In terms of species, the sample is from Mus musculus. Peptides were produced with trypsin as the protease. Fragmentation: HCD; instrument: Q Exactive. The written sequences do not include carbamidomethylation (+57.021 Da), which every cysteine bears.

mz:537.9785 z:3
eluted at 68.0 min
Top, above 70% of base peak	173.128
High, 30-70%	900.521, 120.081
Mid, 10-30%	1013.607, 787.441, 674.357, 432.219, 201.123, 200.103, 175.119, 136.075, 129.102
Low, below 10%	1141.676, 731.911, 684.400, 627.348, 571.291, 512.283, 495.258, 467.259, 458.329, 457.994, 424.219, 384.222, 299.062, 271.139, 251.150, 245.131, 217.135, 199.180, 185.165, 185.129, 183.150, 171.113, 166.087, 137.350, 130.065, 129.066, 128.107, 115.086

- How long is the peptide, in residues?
  Its length is 15 residues.

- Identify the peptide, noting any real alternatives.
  {"SLAGAAQILLK[GG]GAER": "99%"}

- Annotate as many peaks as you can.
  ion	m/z
a2	173.128
y7	900.521
b2	201.123
y6	787.441
y4	432.219
y5	674.357
internal AQ	200.103
y8	1013.607
y1	175.119
internal AAQ	271.139
y9	1141.676
internal AG	129.066
internal LA	185.129
internal AAQI	384.222